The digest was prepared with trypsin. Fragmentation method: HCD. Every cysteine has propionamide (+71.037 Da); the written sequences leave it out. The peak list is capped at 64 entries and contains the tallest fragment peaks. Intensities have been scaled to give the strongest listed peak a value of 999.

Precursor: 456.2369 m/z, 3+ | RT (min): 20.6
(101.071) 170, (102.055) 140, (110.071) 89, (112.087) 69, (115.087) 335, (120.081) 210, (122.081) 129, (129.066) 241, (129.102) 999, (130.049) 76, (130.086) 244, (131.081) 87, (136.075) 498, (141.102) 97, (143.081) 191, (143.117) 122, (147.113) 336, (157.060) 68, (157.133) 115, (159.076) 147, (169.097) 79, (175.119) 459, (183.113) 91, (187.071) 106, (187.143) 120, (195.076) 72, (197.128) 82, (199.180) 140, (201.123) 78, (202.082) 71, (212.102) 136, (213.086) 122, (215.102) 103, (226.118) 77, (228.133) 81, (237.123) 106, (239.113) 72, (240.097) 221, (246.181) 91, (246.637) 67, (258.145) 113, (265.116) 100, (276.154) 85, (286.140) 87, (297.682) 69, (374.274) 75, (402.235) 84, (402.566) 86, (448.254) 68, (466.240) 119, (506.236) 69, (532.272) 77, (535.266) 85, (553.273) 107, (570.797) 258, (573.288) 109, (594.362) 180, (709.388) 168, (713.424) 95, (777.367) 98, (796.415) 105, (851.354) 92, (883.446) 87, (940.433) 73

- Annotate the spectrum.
  147.113 is y1 +K; 246.181 is y2 +V; 374.274 is y3 +K; 594.362 is y5 +GY; 297.682 is y5^2+; 709.388 is y6 +D; 796.415 is y7 +S; 883.446 is y8 +S; 129.102 is y1-H2O; 130.086 is y1-NH3; 239.113 is b2-H2O; 240.097 is b2-NH3; 466.240 is b4-H2O; 553.273 is b5-H2O; 101.071 is a1; 448.254 is internal GYKV; 136.075 is Imm-Y

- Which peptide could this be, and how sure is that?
  QQLNSSDGYKVK (prob. 0.99)

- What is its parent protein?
  Small ribosomal subunit protein uS14c (rps14, R9ZSD4, Phaeocystis globosa), residues 29 to 40.

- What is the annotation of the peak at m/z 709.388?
  m/z 709.388 is identified as y6, representing the last 6 residues (DGYKVK), charge 1+.

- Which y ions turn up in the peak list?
  y1, y2, y3, y5, y6, y7 and y8.

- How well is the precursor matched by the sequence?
  Compared with the calculated m/z (456.2369), the error amounts to 0.0 ppm.